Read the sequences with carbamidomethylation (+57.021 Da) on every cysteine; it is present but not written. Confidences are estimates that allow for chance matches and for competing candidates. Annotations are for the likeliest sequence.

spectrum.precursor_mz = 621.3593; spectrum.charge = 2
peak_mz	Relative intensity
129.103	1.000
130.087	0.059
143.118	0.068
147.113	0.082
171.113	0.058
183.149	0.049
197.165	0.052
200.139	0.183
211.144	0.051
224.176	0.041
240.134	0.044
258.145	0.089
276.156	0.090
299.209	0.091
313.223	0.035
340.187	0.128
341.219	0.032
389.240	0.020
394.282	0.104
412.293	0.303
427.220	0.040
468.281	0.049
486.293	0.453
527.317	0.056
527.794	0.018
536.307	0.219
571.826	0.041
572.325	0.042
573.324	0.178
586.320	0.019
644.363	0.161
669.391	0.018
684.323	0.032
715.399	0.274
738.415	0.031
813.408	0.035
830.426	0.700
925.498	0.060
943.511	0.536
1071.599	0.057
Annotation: {"147.113": "y1", "276.156": "y2", "389.240": "y3", "486.293": "y4", "573.324": "y5", "644.363": "y6", "715.399": "y7", "830.426": "y8", "943.511": "y9", "1071.599": "y10", "536.307": "y10²⁺", "571.826": "y11²⁺", "171.113": "b2", "299.209": "b3", "412.293": "b4", "527.317": "b5", "669.391": "b7", "129.103": "y1-H2O", "130.087": "y1-NH3", "258.145": "y2-H2O", "468.281": "y4-H2O", "813.408": "y8-NH3", "925.498": "y9-H2O", "527.794": "y10-NH3²⁺", "394.282": "b4-H2O", "738.415": "b8-H2O", "143.118": "a2", "183.149": "int PL-CO", "200.139": "int AK", "211.144": "int PL", "313.223": "int AKI", "340.187": "int PLE", "427.220": "int SPLE", "572.325": "y11²⁺ isotope"}
Possible peptides: {"VAKIDAASPLEK": 0.99}
Modifications: none
Formula: C55H96N14O18
Precursor mass error: +1.1 ppm
Bond coverage: 11 of 11
Precursor neutral mass: 1240.704 Da

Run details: The sample is from Homo sapiens. Fragmentation type: HCD.